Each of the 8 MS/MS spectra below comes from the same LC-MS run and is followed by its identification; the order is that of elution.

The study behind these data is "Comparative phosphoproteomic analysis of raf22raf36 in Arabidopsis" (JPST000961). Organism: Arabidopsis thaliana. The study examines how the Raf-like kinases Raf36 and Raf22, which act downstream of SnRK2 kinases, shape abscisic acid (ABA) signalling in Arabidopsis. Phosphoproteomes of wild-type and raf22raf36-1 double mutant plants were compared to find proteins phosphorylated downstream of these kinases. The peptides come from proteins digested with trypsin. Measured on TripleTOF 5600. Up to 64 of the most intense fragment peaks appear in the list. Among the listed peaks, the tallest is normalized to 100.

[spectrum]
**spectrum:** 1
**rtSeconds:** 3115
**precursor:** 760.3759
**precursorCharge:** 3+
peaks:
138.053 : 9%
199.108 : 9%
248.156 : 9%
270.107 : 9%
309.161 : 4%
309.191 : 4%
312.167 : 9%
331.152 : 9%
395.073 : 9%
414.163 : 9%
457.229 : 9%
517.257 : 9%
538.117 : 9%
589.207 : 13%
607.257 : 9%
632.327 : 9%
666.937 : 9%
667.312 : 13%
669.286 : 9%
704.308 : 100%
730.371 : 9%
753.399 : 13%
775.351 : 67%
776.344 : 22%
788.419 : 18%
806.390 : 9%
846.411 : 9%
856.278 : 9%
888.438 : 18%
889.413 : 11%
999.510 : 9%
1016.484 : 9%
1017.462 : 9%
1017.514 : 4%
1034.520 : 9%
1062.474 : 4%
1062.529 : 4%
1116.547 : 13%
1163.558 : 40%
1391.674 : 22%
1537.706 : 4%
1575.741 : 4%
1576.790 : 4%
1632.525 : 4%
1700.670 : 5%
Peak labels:
  248.156 y_2
  607.257 y_5
  704.308 y_6
  775.351 y_7
  888.438 y_8
  1017.462 y_9
  1116.547 y_10
  1034.520 b_9
  1163.558 b_10
  1391.674 b_12
  1575.741 b_14
  788.419 b_14^2
  1016.484 b_18^2
  1017.514 b_9-NH3
  776.344 y_7 13C
Best hit: RYEIVNGTTEVELAPEDDTK [90%]
Theoretical neutral mass: 2278.0965 Da; Precursor mass error: +4.1 ppm; Stretches of unproven order: R1-T9, E16-D18, T19-K20

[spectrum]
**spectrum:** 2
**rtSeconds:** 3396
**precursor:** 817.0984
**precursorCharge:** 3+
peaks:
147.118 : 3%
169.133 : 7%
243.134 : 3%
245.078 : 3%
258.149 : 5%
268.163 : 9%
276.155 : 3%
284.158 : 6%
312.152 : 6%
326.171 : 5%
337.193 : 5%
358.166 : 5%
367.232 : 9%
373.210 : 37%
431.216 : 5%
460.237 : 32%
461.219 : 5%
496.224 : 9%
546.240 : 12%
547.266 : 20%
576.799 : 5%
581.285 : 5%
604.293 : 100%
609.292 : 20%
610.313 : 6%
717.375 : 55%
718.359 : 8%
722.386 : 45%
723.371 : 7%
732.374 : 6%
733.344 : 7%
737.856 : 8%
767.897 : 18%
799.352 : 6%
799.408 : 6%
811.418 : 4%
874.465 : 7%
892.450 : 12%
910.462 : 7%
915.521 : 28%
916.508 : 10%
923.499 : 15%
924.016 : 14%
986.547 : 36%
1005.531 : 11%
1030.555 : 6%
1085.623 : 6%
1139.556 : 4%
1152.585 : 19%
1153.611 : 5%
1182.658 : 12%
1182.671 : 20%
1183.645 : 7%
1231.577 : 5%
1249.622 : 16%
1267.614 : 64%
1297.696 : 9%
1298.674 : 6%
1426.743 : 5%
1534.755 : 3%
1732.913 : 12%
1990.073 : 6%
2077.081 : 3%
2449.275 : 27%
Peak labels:
  276.155 y_2
  373.210 y_3
  460.237 y_4
  547.266 y_5
  604.293 y_6
  717.375 y_7
  915.521 y_9
  986.547 y_10
  1085.623 y_11
  1182.671 y_12
  1297.696 y_13
  1426.743 y_14
  496.224 b_5
  609.292 b_6
  722.386 b_7
  910.462 b_9
  1152.585 b_11
  576.799 b_11^2
  1267.614 b_12
  732.374 b_14^2
  1534.755 b_15
  767.897 b_15^2
  1732.913 b_17
  923.499 b_18^2
  1990.073 b_20
  2077.081 b_21
  258.149 y_2-H2O
  799.408 y_8-NH3
  892.450 b_9-H2O
  1005.531 b_10-H2O
  1249.622 b_12-H2O
  723.371 b_14-H2O^2
  811.418 parent-NH3^3
  2449.275 parent
  243.134 int(LE)
  245.078 int(ED)
  268.163 int(PVA)
  312.152 int(DPV)
  358.166 int(LED)
  367.232 int(PVAV)
  431.216 int(STLE)
  924.016 b_18^2 13C
Best hit: SAAEHLISTLEDPVAVVLGSSPEK [99%]
Theoretical neutral mass: 2448.2748 Da; Precursor mass error: -0.6 ppm; Stretches of unproven order: S1-H5, S8-T9, E23-K24

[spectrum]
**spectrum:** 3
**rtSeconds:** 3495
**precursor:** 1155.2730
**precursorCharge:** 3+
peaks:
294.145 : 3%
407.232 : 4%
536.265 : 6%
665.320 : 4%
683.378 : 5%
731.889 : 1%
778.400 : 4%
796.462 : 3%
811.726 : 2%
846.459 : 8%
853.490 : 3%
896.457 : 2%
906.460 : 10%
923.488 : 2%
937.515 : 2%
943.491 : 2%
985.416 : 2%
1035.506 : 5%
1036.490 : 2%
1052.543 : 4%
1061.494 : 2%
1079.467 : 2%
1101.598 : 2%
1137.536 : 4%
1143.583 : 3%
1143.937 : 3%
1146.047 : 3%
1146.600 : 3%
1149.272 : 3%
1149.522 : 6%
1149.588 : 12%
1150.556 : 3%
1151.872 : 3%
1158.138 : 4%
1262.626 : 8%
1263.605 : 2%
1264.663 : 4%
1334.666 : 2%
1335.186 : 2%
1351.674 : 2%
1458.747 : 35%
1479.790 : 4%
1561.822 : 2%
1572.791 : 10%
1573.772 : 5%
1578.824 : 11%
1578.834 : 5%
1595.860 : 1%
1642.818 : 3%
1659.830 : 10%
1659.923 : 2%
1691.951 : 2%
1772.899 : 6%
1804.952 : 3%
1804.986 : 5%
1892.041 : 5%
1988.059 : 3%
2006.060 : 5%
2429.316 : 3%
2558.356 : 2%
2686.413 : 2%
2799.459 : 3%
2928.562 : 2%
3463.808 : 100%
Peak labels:
  294.145 y_2
  407.232 y_3
  536.265 y_4
  665.320 y_5
  778.400 y_6
  906.460 y_8
  1035.506 y_9
  1149.522 y_10
  1262.626 y_11
  1458.747 y_13
  1572.791 y_14
  1659.830 y_15
  1772.899 y_16
  943.491 y_17^2
  1334.666 y_25^2
  683.378 b_6
  796.462 b_7
  853.490 b_8
  1264.663 b_12
  1351.674 b_13
  1578.824 b_15
  846.459 b_16^2
  1804.986 b_17
  1892.041 b_18
  2006.060 b_19
  1101.598 b_21^2
  1158.138 b_22^2
  2429.316 b_23
  2558.356 b_24
  2686.413 b_26
  2799.459 b_27
  2928.562 b_28
  1642.818 y_15-NH3
  1561.822 b_15-NH3
  937.515 b_18-H2O^2
  1988.059 b_19-H2O
  1335.186 b_26-NH3^2
  1149.272 parent-H2O^3
  1149.588 parent-NH3^3
  3463.808 parent
  1573.772 y_14 13C
Best hit: RGNILELGPENASQVILSNPVLNEGALEELM[Oxidation]K [99%]
Theoretical neutral mass: 3462.8028 Da; Precursor mass error: -1.6 ppm; Stretches of unproven order: R1-E6, P9-A12, Q14-V15, P20-V21, G25-A26, M31-K32

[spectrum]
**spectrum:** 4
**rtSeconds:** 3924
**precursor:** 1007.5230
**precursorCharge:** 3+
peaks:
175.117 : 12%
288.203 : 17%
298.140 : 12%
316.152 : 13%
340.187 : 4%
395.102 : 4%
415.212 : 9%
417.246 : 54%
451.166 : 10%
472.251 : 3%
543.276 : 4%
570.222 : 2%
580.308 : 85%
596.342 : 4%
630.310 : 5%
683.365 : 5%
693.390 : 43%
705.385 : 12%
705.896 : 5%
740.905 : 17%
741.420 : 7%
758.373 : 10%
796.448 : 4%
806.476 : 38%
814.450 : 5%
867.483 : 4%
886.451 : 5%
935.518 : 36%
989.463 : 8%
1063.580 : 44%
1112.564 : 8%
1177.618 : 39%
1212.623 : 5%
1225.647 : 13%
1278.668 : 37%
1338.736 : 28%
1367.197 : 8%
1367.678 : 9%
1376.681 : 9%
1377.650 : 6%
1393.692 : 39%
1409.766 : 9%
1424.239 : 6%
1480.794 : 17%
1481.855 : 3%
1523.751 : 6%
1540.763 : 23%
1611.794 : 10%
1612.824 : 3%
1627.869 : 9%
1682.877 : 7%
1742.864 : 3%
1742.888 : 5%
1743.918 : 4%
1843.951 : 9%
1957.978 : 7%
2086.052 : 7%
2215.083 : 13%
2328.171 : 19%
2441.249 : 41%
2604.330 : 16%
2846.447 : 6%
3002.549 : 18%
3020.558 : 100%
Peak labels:
  175.117 y_1
  288.203 y_2
  417.246 y_3
  580.308 y_4
  693.390 y_5
  806.476 y_6
  935.518 y_7
  1063.580 y_9
  1177.618 y_10
  1278.668 y_11
  1393.692 y_12
  1540.763 y_13
  1611.794 y_14
  316.152 b_3
  415.212 b_4
  543.276 b_5
  630.310 b_6
  758.373 b_8
  886.451 b_9
  1112.564 b_11
  1225.647 b_12
  1338.736 b_13
  1409.766 b_14
  705.385 b_14^2
  1480.794 b_15
  740.905 b_15^2
  1627.869 b_16
  814.450 b_16^2
  1742.888 b_17
  1843.951 b_18
  1957.978 b_19
  2086.052 b_21
  2215.083 b_22
  2328.171 b_23
  2441.249 b_24
  2604.330 b_25
  1367.197 b_26^2
  2846.447 b_27
  1376.681 y_12-NH3
  1523.751 y_13-NH3
  298.140 b_3-H2O
  1212.623 b_24-NH3^2
  3020.558 parent
  340.187 int(PEL)
  705.896 b_14^2 13C
  1367.678 b_26^2 13C
  1743.918 b_17 13C
Best hit: DSLVQSGAKPELIAAFDTNGAELLYEIR [99%]
Theoretical neutral mass: 3019.5502 Da; Precursor mass error: -1.0 ppm; Stretches of unproven order: D1-L3, G7-A8, P10-E11, G20-A21

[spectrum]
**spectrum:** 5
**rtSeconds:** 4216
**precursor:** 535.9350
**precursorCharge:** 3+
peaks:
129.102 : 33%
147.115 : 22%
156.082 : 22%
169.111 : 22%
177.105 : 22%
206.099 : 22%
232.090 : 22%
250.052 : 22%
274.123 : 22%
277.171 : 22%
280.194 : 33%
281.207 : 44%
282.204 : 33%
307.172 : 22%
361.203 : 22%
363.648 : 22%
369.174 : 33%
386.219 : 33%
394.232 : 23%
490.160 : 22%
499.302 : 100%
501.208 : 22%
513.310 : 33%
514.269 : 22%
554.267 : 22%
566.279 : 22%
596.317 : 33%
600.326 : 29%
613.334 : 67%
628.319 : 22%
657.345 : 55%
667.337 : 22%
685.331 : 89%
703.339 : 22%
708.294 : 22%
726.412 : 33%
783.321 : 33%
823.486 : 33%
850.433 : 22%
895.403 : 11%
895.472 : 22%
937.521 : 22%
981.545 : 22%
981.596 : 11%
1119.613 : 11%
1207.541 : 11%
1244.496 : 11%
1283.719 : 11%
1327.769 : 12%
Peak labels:
  386.219 y_3
  499.302 y_4
  613.334 y_5
  307.172 y_5^2
  726.412 y_6
  823.486 y_7
  363.648 b_6^2
  783.321 b_7
  554.267 b_10^2
  369.174 y_3-NH3
  596.317 y_5-NH3
  394.232 b_4-H3PO4
  628.319 b_6-H3PO4
  708.294 b_6-H2O
  685.331 b_7-H3PO4
  895.472 b_9-H3PO4
  667.337 b_13-H3PO4^2
Best hit: RAPS[Phospho]FSGPLNLPNR [90%]; else RAPSFS[Phospho]GPLNLPNR [10%]
Theoretical neutral mass: 1604.7824 Da; Precursor mass error: +0.5 ppm; Stretches of unproven order: R1-S6, P12-R14

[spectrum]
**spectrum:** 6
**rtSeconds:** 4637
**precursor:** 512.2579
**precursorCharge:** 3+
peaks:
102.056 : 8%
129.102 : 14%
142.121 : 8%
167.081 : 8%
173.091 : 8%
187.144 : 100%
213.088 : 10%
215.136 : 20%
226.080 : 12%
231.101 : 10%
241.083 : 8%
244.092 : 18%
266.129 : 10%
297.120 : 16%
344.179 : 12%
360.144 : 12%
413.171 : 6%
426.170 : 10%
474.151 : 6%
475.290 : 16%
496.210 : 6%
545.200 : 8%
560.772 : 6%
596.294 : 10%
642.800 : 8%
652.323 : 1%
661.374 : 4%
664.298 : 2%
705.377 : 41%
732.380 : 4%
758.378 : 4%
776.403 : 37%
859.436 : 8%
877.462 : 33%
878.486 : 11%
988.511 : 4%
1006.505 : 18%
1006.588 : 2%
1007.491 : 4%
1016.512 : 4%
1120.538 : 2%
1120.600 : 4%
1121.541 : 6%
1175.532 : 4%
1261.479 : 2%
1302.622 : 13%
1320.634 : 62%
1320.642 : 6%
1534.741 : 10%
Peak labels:
  475.290 y_4
  705.377 y_6
  776.403 y_7
  877.462 y_8
  1006.505 y_9
  1120.538 y_10
  560.772 y_10^2
  596.294 y_11^2
  1320.634 y_12
  215.136 b_2
  344.179 b_3
  129.102 y_1-H2O
  758.378 y_7-H2O
  859.436 y_8-H2O
  988.511 y_9-H2O
  1302.622 y_12-H2O
  652.323 y_12-NH3^2
  187.144 a_2
  1534.741 parent
  173.091 int(TA)
  213.088 int(ET-H2O)
  226.080 int(NE-H2O)
  231.101 int(ET)
  244.092 int(NE)
  360.144 int(TEE)
  102.056 immonium E
Best hit: TIEANETATEEAKK [99%]
Theoretical neutral mass: 1533.7522 Da; Precursor mass error: -0.2 ppm; Stretches of unproven order: T1-I2, T9-E10, E11-K14

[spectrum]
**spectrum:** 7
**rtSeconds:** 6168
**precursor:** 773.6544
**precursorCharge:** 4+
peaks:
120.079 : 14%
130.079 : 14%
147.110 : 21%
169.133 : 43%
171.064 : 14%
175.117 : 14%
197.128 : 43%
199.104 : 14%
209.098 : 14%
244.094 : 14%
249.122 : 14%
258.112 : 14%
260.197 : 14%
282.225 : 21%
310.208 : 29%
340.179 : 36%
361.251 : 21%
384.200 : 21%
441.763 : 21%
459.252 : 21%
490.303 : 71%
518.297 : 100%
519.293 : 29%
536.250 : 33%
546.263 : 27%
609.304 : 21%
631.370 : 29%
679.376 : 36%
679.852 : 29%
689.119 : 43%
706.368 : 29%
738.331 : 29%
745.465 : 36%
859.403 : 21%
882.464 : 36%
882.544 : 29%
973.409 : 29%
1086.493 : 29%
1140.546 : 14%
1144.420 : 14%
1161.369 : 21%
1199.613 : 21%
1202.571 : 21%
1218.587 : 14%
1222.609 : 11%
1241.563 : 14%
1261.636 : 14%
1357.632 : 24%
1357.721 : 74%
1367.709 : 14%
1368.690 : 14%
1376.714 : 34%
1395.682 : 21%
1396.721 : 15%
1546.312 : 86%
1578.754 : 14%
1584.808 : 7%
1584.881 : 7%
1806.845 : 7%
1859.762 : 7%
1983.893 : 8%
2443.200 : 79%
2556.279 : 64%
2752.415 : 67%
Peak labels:
  147.110 y_1
  260.197 y_2
  361.251 y_3
  745.465 y_7
  441.763 y_8^2
  1357.721 y_12
  679.376 y_12^2
  1584.808 y_15
  2443.200 y_22
  2556.279 y_23
  2752.415 y_25
  1376.714 y_25^2
  340.179 b_3
  1202.571 b_22^2
  1367.709 y_25-H2O^2
  209.098 b_2-H2O
  518.297 b_5-H2O
  631.370 b_6-H2O
  859.403 b_16-NH3^2
  1357.632 b_25-NH3^2
  199.104 a_2
  1546.312 parent^2
  169.133 int(PV-CO)
  197.128 int(PV)
  310.208 int(IPV)
  519.293 b_5-H2O 13C
Best hit: EPIPVLPTVHYNM[Oxidation]GGIPTNYHGEVVTIK [90%]
Theoretical neutral mass: 3090.5848 Da; Precursor mass error: +1.2 ppm; Stretches of unproven order: E1-I3, P4-V5, P7-M13, G14-I16, P17-Y20, E23-V25

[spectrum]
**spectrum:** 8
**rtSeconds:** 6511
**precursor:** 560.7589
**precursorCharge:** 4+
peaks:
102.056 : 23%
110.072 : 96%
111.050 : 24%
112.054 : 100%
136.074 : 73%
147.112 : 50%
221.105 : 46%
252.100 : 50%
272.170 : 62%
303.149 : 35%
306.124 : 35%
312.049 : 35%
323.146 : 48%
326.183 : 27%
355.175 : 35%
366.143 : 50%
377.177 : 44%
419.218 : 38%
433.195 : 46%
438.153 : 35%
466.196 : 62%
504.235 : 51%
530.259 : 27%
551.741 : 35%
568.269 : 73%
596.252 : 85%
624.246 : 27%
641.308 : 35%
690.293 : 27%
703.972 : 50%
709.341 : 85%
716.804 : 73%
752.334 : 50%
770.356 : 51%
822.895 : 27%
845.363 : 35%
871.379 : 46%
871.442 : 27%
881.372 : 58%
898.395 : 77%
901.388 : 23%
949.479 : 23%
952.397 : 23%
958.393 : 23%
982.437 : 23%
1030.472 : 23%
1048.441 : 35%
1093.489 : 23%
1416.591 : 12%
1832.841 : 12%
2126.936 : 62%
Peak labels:
  147.112 y_1
  433.195 y_4
  504.235 y_5
  641.308 y_6
  770.356 y_7
  898.395 y_8
  716.804 y_14^2
  822.895 y_16^2
  2126.936 y_20
  596.252 b_5
  709.341 b_6
  355.175 b_6^2
  752.334 y_7-H2O
  881.372 y_8-NH3
  568.269 a_5
  323.146 int(ANH)
  466.196 int(QEHA)
  102.056 immonium E
  110.072 immonium H
Best hit: IC[Carbamidomethyl]ANHLVGSGM[Oxidation]SVQEHAGNDK [99%]
Theoretical neutral mass: 2239.0110 Da; Precursor mass error: -2.0 ppm; Stretches of unproven order: C2-H5, G8-V13, G18-D20